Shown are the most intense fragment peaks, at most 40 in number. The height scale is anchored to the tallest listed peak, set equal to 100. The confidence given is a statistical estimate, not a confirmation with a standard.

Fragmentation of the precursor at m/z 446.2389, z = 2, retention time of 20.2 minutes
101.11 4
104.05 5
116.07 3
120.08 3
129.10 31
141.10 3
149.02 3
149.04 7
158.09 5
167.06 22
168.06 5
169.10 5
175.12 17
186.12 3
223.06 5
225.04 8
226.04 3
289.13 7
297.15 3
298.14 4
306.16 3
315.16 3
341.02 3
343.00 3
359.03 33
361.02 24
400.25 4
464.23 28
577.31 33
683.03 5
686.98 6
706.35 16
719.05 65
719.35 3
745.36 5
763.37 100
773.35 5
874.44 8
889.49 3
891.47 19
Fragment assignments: 175.12 (y1+), 306.16 (y2+), 464.23 (y4+), 577.31 (y5+), 706.35 (y6+), 763.37 (y7+), 186.12 (b2+), 315.16 (b3+), 158.09 (y1-NH3+), 289.13 (y2-NH3+), 169.10 (b2-NH3+), 297.15 (b3-H2O+), 298.14 (b3-NH3+), 101.11 (a1+), 891.47 (p+), 104.05 (imm. M)
Shortlist:
1. KGEIGTMR: very high, 99%
Monoisotopic mass: 890.4644 Da
Precursor error: -1.3 ppm
Intensity explained: 50%
Cleavages seen: 6 of 7
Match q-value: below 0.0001
Order taken from the database: G5-T6

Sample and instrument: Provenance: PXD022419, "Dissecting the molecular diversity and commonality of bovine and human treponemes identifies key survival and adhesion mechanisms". Recorded for this sample: material: cell pellet. The proteins underwent trypsin digestion. Mass spectrometer: Q Exactive.